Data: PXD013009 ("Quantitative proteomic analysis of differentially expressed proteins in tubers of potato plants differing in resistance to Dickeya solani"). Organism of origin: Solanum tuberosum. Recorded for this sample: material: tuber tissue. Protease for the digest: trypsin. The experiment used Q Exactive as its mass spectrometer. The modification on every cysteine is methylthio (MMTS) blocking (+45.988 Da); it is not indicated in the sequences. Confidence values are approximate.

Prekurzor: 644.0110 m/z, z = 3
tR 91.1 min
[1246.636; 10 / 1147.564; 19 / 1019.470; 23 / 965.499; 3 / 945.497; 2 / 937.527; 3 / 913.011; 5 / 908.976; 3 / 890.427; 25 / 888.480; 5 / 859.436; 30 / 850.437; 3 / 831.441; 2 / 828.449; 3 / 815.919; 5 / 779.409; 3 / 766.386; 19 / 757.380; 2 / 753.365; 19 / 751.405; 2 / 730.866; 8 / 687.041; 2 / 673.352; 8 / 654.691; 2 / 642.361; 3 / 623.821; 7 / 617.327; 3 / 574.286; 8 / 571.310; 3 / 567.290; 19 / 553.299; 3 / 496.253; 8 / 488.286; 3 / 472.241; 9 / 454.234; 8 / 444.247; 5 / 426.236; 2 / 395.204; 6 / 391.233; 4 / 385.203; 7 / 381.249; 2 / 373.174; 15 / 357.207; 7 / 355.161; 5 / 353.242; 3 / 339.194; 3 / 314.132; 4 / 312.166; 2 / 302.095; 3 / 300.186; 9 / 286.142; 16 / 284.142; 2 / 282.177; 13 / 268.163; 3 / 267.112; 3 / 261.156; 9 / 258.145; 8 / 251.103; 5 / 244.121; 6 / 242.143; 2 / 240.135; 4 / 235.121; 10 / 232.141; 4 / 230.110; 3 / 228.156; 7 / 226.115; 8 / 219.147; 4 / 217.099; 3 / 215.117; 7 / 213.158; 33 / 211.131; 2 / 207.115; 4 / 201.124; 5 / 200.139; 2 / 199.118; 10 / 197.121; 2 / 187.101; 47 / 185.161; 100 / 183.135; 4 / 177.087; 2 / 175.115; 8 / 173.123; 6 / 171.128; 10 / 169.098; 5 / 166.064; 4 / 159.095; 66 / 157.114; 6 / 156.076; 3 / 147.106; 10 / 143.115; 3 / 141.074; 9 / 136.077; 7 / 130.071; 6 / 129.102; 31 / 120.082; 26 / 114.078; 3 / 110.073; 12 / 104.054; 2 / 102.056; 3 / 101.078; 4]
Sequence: LVSVADVVKEHWATYGR
Chance of being right: 0.99
Share of listed intensity explained: 39%
Cleavages seen: 15 of 16
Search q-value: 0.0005
Observed mass: 1929.011 Da
Order not fixed by the main ion series: G16-R17
Identified fragments:
ion	m/z
y2	232.141
y3	395.204
y4	496.253
y5	567.290
y6	753.365
y7	890.427
y8	1019.470
y9	1147.564
y9++	574.286
y10	1246.636
y10++	623.821
y11++	673.352
y12++	730.866
y13++	766.386
y14++	815.919
y15++	859.436
y16++	908.976
b2	213.158
b3	300.186
y2-NH3	215.117
y13-H2O++	757.380
y15-H2O++	850.437
b3-H2O	282.177
b4-H2O	381.249
SVA-H2O internal	240.135
SVA internal	258.145
VAD internal	286.142
SVAD internal	373.174
Imm-E	102.056
Imm-H	110.073
Imm-Y	136.077